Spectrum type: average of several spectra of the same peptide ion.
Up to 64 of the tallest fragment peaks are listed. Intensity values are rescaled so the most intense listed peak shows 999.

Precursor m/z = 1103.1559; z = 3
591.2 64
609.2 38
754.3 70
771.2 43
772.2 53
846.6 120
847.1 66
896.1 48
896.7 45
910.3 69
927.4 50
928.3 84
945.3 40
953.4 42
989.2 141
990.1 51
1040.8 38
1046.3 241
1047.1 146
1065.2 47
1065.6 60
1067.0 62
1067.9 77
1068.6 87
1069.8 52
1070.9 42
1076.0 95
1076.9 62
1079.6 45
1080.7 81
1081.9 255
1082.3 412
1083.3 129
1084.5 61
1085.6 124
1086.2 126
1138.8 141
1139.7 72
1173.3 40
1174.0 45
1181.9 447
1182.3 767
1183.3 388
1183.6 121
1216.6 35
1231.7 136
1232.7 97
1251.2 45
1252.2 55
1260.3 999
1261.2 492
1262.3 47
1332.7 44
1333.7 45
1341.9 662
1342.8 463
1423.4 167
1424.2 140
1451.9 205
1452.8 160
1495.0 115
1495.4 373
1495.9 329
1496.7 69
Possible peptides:
1. NGM(+15.99)SGYYGVSLADWVC(+57.02)LAQHESNYNTQAR (near certain)
PTMs: oxidation on M3 and carbamidomethylation on C16
Chemical formula: C141H207N41O48S2
Matched intensity: 47%
Order not shown by the fragments: N1-M3, C16-E21, S22-R29
Interpreted peaks: 1260.3 -> y22²⁺; 1182.3 -> y20²⁺; 1341.9 -> y23²⁺; 1495.4 -> y26²⁺; 1081.9 -> y18²⁺; 1046.3 -> y27³⁺ or y17²⁺; 1451.9 -> y25²⁺; 1423.4 -> y24²⁺; 1138.8 -> y19²⁺; 989.2 -> y16²⁺; 1231.7 -> y21²⁺; 846.6 -> y14²⁺; 928.3 -> b9-NH3; 772.2 -> b7-NH3; 927.4 -> b9-H2O; 896.1 -> y15²⁺; 771.2 -> b7-H2O; 953.4 -> y8; 945.3 -> b9; 609.2 -> b6-NH3; 1216.6 -> b12

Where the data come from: Species of origin: Rattus norvegicus. Tandem mass spectra were obtained by CID. The fragment scans are low resolution (about ±0.5 m/z).